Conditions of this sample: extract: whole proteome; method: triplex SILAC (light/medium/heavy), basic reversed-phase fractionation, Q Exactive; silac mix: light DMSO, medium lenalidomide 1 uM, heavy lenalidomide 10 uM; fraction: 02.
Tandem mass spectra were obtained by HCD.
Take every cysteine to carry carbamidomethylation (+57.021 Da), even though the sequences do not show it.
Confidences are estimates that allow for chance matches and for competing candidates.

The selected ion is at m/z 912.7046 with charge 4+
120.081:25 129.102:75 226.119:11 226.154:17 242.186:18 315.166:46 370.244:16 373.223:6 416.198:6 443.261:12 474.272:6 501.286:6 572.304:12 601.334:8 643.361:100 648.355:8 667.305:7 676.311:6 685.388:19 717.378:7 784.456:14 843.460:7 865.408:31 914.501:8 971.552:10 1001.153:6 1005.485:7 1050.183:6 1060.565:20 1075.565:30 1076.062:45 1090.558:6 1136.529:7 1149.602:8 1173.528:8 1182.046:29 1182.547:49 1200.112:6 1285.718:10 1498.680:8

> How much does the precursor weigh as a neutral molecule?
That works out to 3646.789 Da: (m/z − 1.00728) × 4.

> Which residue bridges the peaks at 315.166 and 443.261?
With a residue mass of 128.095, lysine (K) matches the gap of 128.095.

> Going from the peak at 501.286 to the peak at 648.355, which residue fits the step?
A gap of 147.069 fits phenylalanine (F), residue mass 147.068.

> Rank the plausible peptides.
LKQMFGNADMNTFPTFKFEDPKFEVIEKPQA (high)

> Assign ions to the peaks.
120.081 immonium F | 226.119 int. PQ | 226.154 int. PK | 242.186 b2 | 315.166 y3 | 370.244 b3 | 373.223 int. PKF | 443.261 y4 | 474.272 int. PTFK | 501.286 b4 | 572.304 y5 | 601.334 int. PKFEV | 643.361 y11(2+) | 648.355 b5 | 667.305 b12-H2O(2+) | 676.311 b12(2+) | 685.388 y6 | 717.378 y18(3+) | 784.456 y7 | 1005.485 b9 | 1060.565 y9 | 1075.565 y18(2+) | 1076.062 y18(2+) M+1 | 1136.529 b10 | 1173.528 b20-NH3(2+) | 1182.046 b20(2+) | 1182.547 b20(2+) M+1 | 1285.718 y11 | 1498.680 b13